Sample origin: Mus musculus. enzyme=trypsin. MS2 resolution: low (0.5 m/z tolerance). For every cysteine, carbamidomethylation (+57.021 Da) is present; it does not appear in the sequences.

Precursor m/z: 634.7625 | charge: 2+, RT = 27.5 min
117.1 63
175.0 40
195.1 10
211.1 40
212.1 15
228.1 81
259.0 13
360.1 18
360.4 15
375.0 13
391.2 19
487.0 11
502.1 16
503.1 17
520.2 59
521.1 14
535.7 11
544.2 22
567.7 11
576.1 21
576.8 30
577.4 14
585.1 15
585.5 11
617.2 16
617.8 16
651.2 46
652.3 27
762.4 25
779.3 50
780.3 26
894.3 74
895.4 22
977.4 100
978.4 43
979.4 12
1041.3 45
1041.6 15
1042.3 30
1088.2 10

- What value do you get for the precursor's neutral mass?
  1267.510 Da, found by subtracting 1.00728 from the m/z and multiplying the difference by 2.

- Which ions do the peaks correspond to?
  * 175.0 = y1
* 211.1 = b2-NH3
* 228.1 = b2
* 360.1 = y3
* 375.0 = b3
* 502.1 = y4-H2O
* 503.1 = y4-NH3
* 520.2 = y4
* 576.1 = y9-H2O++
* 585.1 = y9++
* 651.2 = y5
* 779.3 = y6
* 780.3 = y6 M+1
* 894.3 = y7
* 895.4 = y7 M+1
* 1041.3 = y8

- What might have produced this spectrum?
  VQM[Oxidation]DQMCANR, 0.99

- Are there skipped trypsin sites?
  None.

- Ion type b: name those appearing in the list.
  b2 and b3.